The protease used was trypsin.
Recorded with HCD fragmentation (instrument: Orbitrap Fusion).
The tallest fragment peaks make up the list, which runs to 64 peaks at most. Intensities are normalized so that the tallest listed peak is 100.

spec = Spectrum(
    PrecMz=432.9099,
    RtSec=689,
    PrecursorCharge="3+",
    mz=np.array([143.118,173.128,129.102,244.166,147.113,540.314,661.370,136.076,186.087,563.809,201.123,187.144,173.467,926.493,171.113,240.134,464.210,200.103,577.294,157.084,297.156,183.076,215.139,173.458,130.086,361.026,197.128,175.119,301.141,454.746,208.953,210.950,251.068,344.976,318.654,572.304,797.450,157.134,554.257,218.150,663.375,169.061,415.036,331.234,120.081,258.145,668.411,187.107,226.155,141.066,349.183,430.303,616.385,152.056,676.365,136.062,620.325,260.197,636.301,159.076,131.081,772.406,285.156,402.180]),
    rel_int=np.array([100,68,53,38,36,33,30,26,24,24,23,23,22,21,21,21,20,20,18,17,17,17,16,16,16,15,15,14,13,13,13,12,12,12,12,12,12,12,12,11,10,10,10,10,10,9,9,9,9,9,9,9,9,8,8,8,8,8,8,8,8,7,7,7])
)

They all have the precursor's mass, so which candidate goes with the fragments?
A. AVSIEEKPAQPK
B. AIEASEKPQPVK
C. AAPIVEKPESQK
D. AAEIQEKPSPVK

AVSIEEKPAQPK, option A.

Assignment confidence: secure, 99%
Interpreted peaks: 129.102: y1-H2O; 130.086: y1-NH3; 143.118: a2; 147.113: y1; 171.113: b2; 226.155: y2-H2O; 240.134: b3-H2O; 244.166: y2; 258.145: b3; 297.156: internal PAQ; 540.314: y5; 563.809: y10++; 668.411: y6; 797.450: y7; 926.493: y8